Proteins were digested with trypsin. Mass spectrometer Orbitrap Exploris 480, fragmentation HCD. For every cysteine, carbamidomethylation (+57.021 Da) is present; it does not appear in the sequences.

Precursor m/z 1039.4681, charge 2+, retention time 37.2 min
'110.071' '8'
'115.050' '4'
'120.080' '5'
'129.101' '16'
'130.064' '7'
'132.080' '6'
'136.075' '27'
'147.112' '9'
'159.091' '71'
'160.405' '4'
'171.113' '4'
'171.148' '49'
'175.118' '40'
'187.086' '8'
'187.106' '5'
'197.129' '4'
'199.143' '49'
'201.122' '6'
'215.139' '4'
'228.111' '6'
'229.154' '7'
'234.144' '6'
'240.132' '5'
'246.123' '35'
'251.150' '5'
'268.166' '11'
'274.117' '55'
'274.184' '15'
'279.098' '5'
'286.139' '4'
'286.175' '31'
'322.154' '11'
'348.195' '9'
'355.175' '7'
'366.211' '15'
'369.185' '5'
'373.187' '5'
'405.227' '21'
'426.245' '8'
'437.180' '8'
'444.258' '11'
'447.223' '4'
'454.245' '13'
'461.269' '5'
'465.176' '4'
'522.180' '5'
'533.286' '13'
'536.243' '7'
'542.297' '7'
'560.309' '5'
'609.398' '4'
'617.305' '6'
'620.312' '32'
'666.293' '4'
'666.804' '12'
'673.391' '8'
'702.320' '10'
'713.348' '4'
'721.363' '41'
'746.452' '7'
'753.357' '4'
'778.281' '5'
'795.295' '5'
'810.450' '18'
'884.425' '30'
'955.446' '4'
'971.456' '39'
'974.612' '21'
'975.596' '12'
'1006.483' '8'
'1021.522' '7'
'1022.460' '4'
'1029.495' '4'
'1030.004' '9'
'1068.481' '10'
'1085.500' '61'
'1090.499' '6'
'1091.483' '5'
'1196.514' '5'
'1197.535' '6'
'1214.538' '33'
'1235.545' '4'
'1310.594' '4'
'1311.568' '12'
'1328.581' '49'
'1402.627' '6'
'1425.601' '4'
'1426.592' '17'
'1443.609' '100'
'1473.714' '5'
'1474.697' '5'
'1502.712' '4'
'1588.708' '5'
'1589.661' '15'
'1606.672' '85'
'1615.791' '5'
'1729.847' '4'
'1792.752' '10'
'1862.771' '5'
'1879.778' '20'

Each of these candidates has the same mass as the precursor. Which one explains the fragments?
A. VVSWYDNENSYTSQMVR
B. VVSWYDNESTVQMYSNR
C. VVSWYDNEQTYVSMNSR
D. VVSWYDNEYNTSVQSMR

A - VVSWYDNENSYTSQMVR. Totals of matched b and y ions: 17 for A, 10 for B, 10 for C and 11 for D.

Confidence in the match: 99%
Explained peaks:
imm. Y 136.075
imm. W 159.091
a2 171.148
y1 175.118
VS internal 187.106
b2 199.143
SW-CO internal 246.123
b3-H2O 268.166
SW internal 274.117
y2 274.184
YD internal 279.098
b3 286.175
VSW-H2O internal 355.175
VSW internal 373.187
y3 405.227
SWY internal 437.180
b4-H2O 454.245
WYD internal 465.176
YDNE internal 522.180
y4 533.286
b5-H2O 617.305
y5 620.312
y6 721.363
y7 884.425
y8 971.456
y9-NH3 1068.481
y9 1085.500
y10 1214.538
y11-NH3 1311.568
y11 1328.581
y12-H2O 1425.601
y12-NH3 1426.592
y12 1443.609
y13 1606.672
y14 1792.752
y15-NH3 1862.771
y15 1879.778